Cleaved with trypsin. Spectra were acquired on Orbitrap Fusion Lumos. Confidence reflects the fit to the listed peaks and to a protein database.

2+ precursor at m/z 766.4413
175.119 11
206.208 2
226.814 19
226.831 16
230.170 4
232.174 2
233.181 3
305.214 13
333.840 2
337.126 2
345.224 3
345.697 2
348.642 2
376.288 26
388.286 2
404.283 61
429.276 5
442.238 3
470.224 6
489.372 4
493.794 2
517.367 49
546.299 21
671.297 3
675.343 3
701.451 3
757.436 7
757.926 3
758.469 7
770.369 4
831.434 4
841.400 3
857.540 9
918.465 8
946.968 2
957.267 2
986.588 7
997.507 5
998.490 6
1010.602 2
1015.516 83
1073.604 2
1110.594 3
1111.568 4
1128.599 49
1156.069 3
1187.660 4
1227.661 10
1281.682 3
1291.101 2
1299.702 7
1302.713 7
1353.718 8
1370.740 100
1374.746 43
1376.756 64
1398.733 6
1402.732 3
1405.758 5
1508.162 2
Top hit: [TMTpro]-VLPSGVESNVAR
Probability: 0.99
Monoisotopic mass: 1530.8690 Da
Precursor error: -0.7 ppm
Matched intensity: 54%
Precursor neutral mass: 1530.868 Da
Interpreted peaks: y10 = 1015.516, b1 = 404.283, y11 = 1128.599, b2 = 517.367, a1 = 376.288, y5 = 546.299, tag ion = 305.214, y1 = 175.119, b6 = 857.540, y9 = 918.465, b5 = 758.469, b7 = 986.588, parent-H2O 2+ = 757.436, PSGVE internal = 470.224, y10-NH3 = 998.490, y10-H2O = 997.507, y8 = 831.434, b9 = 1187.660, y11-NH3 = 1111.568, a2 = 489.372, y4-NH3 = 442.238, y6 = 675.343, b4 = 701.451, y3 = 345.224, parent-NH3 2+ = 757.926, y11-H2O = 1110.594